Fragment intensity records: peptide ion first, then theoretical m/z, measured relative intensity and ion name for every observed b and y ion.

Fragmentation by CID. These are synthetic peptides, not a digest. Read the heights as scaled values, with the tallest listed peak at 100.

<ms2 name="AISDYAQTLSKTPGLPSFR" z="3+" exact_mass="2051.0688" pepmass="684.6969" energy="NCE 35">
<mz_values>272.160 310.182 322.187 387.187 387.219 409.219 501.790 506.272 545.306 550.251 589.806 601.848 619.356 621.288 640.330 652.372 676.378 717.367 749.346 751.920 773.430 773.909 822.436 833.452 850.394 865.952 874.478 890.965 939.486 963.478 1002.573 1050.510 1089.605 1178.605 1202.689 1279.653 1433.727</mz_values>
<intensity_values>1 1 1 16 16 1 1 20 6 2 25 1 4 3 71 4 9 5 2 7 100 100 1 4 1 1 3 3 2 4 1 3 1 2 1 7 1</intensity_values>
<annotation>"b3" "y5++" "y2" "b4" "y7++" "y3" "y9++" "y4" "y10++" "b5" "b11++" "y11++" "y5" "b6" "b12++" "y12++" "y6" "b14++" "b7" "y14++" "y7" "b15++" "b16++" "y15++" "b8" "b17++" "y8" "y16++" "b18++" "b9" "y9" "b10" "y10" "b11" "y11" "b12" "b14"</annotation>
</ms2>

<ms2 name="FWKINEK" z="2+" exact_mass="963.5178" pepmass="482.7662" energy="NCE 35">
<mz_values>147.113 252.145 276.155 288.171 316.192 334.155 345.192 390.198 409.232 409.713 462.250 503.282 575.334 631.377 689.377 817.457 818.420</mz_values>
<intensity_values>8 4 5 3 7 45 3 21 25 25 29 36 9 100 20 11 27</intensity_values>
<annotation>"y1" "y4++" "y2" "b4++" "y5++" "b2" "b5++" "y3" "y6++" "b6++" "b3" "y4" "b4" "y5" "b5" "y6" "b6"</annotation>
</ms2>

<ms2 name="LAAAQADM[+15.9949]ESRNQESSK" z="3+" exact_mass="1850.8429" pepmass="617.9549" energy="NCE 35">
<mz_values>185.128 225.613 234.145 256.166 321.177 327.203 346.664 424.715 450.219 455.261 468.231 526.298 532.752 578.278 580.772 606.270 637.793 641.325 663.783 692.321 699.302 701.823 763.331 766.344 788.361 798.850 809.860 834.368 848.422 853.376 869.887 917.403 935.454 1004.435 1064.497 1160.536 1211.532 1274.579 1326.559 1397.596</mz_values>
<intensity_values>4 1 1 5 1 3 1 1 1 3 3 2 4 1 3 8 1 1 14 1 24 1 26 1 1 24 1 100 1 1 26 1 1 1 1 1 1 1 1 1</intensity_values>
<annotation>"b2" "y4++" "y2" "b3" "y3" "b4" "y6++" "y7++" "y4" "b5" "y8++" "b6" "y9++" "y5" "b11++" "y10++" "b12++" "b7" "y11++" "y6" "y12++" "b13++" "y13++" "b14++" "b8" "y14++" "b15++" "y15++" "y7" "b16++" "y16++" "b9" "y8" "b10" "y9" "b11" "y10" "b12" "y11" "y12"</annotation>
</ms2>

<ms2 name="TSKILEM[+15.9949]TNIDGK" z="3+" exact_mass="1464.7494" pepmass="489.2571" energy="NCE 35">
<mz_values>147.113 159.095 160.084 189.087 204.134 272.179 317.182 319.161 324.172 336.700 397.689 410.218 430.266 432.245 462.211 517.763 518.753 543.350 546.288 574.305 575.295 631.818 639.342 647.336 660.329 672.393 682.858 794.371 819.428 920.476 923.414 1034.519 1036.498</mz_values>
<intensity_values>4 1 1 15 48 5 6 17 8 8 24 30 17 38 100 22 13 34 30 13 15 33 82 49 12 26 27 8 6 1 1 2 1</intensity_values>
<annotation>"y1" "b3++" "y3++" "b2" "y2" "b5++" "b3" "y3" "y6++" "b6++" "y7++" "b7++" "b4" "y4" "y8++" "b9++" "y9++" "b5" "y5" "b10++" "y10++" "b11++" "y11++" "y6" "b12++" "b6" "y12++" "y7" "b7" "b8" "y8" "b9" "y9"</annotation>
</ms2>

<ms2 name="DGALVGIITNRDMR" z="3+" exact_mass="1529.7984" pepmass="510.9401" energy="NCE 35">
<mz_values>173.056 175.119 211.097 244.093 289.147 306.159 346.169 357.177 396.693 421.186 453.235 456.245 509.777 513.267 555.817 577.287 613.330 626.351 644.364 678.851 679.882 691.330 708.393 739.435 792.378 840.483 905.462 954.525 1075.568</mz_values>
<intensity_values>10 1 1 42 1 19 4 34 8 3 11 38 1 1 2 1 3 4 100 1 16 1 4 2 1 1 1 1 1</intensity_values>
<annotation>"b2" "y1" "y3++" "b3" "y4++" "y2" "y5++" "b4" "y6++" "y3" "y7++" "b5" "y8++" "b6" "b11++" "y4" "b12++" "b7" "y11++" "b13++" "y12++" "y5" "y13++" "b8" "y6" "b9" "y7" "b10" "y9"</annotation>
</ms2>

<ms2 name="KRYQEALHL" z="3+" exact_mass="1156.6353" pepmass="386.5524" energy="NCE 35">
<mz_values>132.102 135.084 143.105 191.626 224.637 227.145 269.161 285.203 288.666 291.666 353.188 355.695 382.245 388.706 437.227 445.248 448.267 453.282 513.778 515.277 576.325 582.325 705.368 710.383 776.405 873.446 889.489</mz_values>
<intensity_values>11 1 1 1 2 1 7 1 1 1 1 2 2 1 15 11 2 12 100 20 1 9 1 1 1 2 1</intensity_values>
<annotation>"y1" "y2++" "b2++" "y3++" "b3++" "y4++" "y2" "b2" "b4++" "y5++" "b5++" "y6++" "y3" "b6++" "y7++" "b7++" "b3" "y4" "b8++" "y8++" "b4" "y5" "b5" "y6" "b6" "y7" "b7"</annotation>
</ms2>

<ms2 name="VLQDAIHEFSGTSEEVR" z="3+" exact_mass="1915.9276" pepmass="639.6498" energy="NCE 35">
<mz_values>202.119 213.160 274.187 310.156 341.218 360.680 389.190 389.216 403.230 432.707 453.738 456.245 506.241 527.272 527.282 532.273 570.762 570.788 599.299 619.305 639.291 640.366 649.822 693.338 695.833 720.352 731.352 757.860 777.374 777.425 788.866 822.381 852.895 864.406 871.915 906.468 909.437 1011.474 1053.536 1140.517 1140.568 1197.590 1277.576 1298.638 1385.670 1514.712</mz_values>
<intensity_values>1 9 6 1 5 2 2 2 5 3 3 3 2 15 15 11 20 20 5 24 1 1 6 5 9 7 6 4 17 17 36 7 100 14 8 3 9 3 5 5 5 1 1 1 1 1</intensity_values>
<annotation>"y3++" "b2" "y2" "y5++" "b3" "y6++" "y7++" "b7++" "y3" "y8++" "b8++" "b4" "y9++" "b9++" "b5" "y4" "y10++" "b10++" "b11++" "y5" "y11++" "b6" "b12++" "b13++" "y12++" "y6" "y13++" "b14++" "y7" "b7" "y14++" "b15++" "y15++" "y8" "b16++" "b8" "y16++" "y9" "b9" "y10" "b10" "b11" "y11" "b12" "b13" "b14"</annotation>
</ms2>

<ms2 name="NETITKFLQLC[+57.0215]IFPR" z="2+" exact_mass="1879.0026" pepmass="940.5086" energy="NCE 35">
<mz_values>272.172 345.140 417.721 419.240 458.225 467.252 474.263 532.324 538.293 559.272 597.329 661.376 687.367 692.355 711.900 731.392 804.926 805.439 818.966 834.436 853.453 883.487 933.497 947.520 1046.582 1075.578 1188.662 1193.650 1321.745 1348.693 1422.793 1461.777 1535.877 1608.845 1636.924 1705.898</mz_values>
<intensity_values>3 5 1 13 3 1 1 8 1 8 1 6 4 32 19 5 4 32 40 18 3 5 24 3 58 8 10 100 30 5 36 9 4 8 2 2</intensity_values>
<annotation>"y2" "b3" "b7++" "y3" "b4" "y7++" "b8++" "y4" "b9++" "b5" "y9++" "y10++" "b6" "y5" "y11++" "b12++" "b13++" "y6" "y13++" "b7" "b14++" "y14++" "y7" "b8" "y8" "b9" "b10" "y9" "y10" "b11" "y11" "b12" "y12" "b13" "y13" "b14"</annotation>
</ms2>